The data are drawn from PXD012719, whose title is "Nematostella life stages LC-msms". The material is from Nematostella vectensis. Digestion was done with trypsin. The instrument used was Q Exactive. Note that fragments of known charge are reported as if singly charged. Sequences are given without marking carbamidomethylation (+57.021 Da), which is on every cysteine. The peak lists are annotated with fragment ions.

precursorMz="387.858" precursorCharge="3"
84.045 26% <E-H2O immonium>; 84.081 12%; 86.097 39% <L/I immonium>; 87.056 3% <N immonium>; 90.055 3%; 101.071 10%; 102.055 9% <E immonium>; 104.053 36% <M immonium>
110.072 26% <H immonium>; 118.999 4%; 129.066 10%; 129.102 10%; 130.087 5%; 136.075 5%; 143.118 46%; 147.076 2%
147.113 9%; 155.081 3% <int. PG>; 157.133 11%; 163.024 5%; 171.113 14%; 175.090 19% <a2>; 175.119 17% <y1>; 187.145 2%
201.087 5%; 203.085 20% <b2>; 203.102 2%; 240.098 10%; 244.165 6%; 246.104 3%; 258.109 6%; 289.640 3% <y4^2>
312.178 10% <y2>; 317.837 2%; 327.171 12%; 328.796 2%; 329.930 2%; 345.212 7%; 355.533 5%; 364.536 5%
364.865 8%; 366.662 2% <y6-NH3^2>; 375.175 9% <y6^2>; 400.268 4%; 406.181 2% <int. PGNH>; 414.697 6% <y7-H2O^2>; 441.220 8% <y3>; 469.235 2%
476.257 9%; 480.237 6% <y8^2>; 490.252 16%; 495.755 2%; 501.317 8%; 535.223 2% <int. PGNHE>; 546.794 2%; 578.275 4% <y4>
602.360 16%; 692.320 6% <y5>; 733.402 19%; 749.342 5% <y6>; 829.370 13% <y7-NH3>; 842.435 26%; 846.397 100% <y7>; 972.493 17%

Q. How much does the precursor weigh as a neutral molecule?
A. Neutral mass: 1160.552 Da; formula: (m/z − 1.00728) × 3.

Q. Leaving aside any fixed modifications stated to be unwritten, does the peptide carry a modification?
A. No, none.

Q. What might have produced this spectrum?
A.
* MALPGNHEHR, secure

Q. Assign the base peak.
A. That's y7 at m/z 846.397, in other words the last 7 residues (PGNHEHR), charge 1+.